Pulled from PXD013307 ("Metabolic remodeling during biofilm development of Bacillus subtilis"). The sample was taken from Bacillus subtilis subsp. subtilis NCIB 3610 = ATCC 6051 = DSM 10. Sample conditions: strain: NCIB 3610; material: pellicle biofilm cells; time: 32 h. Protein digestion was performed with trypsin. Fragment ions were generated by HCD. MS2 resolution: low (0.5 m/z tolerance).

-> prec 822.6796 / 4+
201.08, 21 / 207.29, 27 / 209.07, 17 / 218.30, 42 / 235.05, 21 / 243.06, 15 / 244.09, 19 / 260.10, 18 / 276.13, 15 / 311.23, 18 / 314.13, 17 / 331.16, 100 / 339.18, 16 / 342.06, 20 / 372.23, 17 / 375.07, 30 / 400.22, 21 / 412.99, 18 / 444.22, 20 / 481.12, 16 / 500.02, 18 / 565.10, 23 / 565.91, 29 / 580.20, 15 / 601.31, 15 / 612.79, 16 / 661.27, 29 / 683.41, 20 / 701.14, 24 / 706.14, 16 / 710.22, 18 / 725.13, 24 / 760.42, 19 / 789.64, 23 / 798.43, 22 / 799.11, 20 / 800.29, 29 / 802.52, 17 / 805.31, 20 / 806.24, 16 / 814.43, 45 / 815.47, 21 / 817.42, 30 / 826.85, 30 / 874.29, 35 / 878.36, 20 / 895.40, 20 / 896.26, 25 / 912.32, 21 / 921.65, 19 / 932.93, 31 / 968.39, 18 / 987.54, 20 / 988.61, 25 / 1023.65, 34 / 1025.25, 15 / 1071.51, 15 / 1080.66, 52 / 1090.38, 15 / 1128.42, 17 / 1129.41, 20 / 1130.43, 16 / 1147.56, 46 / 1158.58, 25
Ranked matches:
- IAEVAERENLDIIHAHYALPHAVC(+57.02)AYLAK, near certain
Mods: carbamidomethylation on C24 | Formula: C148H231N41O42S | Mass error: -0.9 ppm | Bonds covered: 11 of 28 | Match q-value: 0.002 | From protein: N-acetyl-alpha-D-glucosaminyl L-malate synthase (bshA, P42982) | Protein's organism: Bacillus subtilis | Neutral mass: 3286.689 Da | Order not shown by the fragments: I1-D11, I13-H14, A15-A18, A22-V23, A25-Y26, A28-K29
Fragment assignments: 218.30 y2, 331.16 y3, 565.10 y5, 725.13 y6, 895.40 y8, 1129.41 y10, 968.39 y17(2+), 683.41 y18(3+), 802.52 b14(2+), 1023.65 b18(2+), 1128.42 b20(2+), 878.36 y8-NH3, 314.13 b3 or y3-NH3, 1130.43 y10 13C